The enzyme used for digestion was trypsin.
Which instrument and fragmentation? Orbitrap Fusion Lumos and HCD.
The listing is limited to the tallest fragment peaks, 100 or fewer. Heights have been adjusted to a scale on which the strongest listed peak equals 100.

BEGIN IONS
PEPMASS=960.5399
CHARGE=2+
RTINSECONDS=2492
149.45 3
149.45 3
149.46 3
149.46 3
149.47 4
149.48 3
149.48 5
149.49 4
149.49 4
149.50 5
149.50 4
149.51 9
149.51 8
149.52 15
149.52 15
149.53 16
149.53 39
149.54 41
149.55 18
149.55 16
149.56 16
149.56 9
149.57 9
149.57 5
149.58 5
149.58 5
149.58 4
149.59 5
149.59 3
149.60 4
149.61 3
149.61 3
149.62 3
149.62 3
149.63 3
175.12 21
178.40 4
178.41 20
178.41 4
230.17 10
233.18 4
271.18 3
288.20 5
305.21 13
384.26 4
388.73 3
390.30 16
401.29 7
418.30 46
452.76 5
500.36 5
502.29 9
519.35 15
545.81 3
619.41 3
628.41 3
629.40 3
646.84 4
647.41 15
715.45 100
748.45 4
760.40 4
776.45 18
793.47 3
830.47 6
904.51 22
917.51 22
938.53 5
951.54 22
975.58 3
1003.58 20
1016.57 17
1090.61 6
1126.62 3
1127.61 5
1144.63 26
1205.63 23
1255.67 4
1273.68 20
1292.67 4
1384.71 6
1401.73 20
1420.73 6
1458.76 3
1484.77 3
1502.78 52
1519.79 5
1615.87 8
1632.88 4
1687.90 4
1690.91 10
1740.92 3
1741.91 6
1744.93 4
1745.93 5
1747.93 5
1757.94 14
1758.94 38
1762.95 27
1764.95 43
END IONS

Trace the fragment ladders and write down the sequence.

The 2+ precursor at m/z 960.5399 corresponds to a neutral mass of 1919.065 Da.

y ladder, starting at 19.018 for water plus a proton, read from the C-terminus:
y1 175.12: +156.10 = R
y2 288.20: +113.08 = L/I
y3 401.29: +113.09 = L/I
y4 500.36: +99.07 = V
y5 628.41: +128.05 = Q
y6 715.45: +87.04 = S
y7 830.47: +115.02 = D
y8 917.51: +87.04 = S
y9 1016.57: +99.06 = V
y10 1144.63: +128.06 = Q
y11 1273.68: +129.05 = E
y12 1401.73: +128.05 = Q
y13 1502.78: +101.05 = T
Subtract the last y ion from the whole peptide (MH+): 417.29 = L/I with the terminal +304.21

Series: b; read from: N-terminus; start: a proton (1.007):
b1 418.30: +417.29 = L/I with the terminal +304.21
b2 519.35: +101.05 = T
b3 647.41: +128.06 = Q
b4 776.45: +129.04 = E
b5 904.51: +128.06 = Q
b6 1003.58: +99.07 = V
b7 1090.61: +87.03 = S
b8 1205.63: +115.02 = D
b9 1292.67: +87.04 = S
b10 1420.73: +128.06 = Q
b11 1519.79: +99.06 = V
b12 1632.88: +113.09 = L/I
Subtracting water and the last b ion from MH+: 269.18 = possibly L/I + R

The matched sequence, [TMTpro]-LTQEQVSDSQVLIR, has a theoretical mass of 1919.065 Da. Telling L from I takes more than these masses.

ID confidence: 99%
Assigned peaks: 715.45 (y6) | 1502.78 (y13) | 418.30 (b1) | 1144.63 (y10) | 1205.63 (b8) | 917.51 (y8) | 904.51 (b5) | 951.54 (precursor-H2O²⁺) | 175.12 (y1) | 1273.68 (y11) | 1003.58 (b6) | 1401.73 (y12) | 776.45 (b4) | 1016.57 (y9) | 390.30 (a1) | 647.41 (b3) | 519.35 (b2) | 305.21 (tag ion) | 1615.87 (b12-NH3) | 401.29 (y3) | 1090.61 (b7) | 830.47 (y7) | 1384.71 (y12-NH3) | 1420.73 (b10) | 500.36 (y4) | 1127.61 (y10-NH3) | 288.20 (y2) | 1519.79 (b11) | 1632.88 (b12) | 1292.67 (b9) | 384.26 (y3-NH3) | 748.45 (a4) | 1255.67 (y11-H2O) | 1126.62 (y10-H2O) | 628.41 (y5) | 271.18 (y2-NH3) | 629.40 (b3-H2O) | 1484.77 (y13-H2O) | 619.41 (a3) | 975.58 (a6)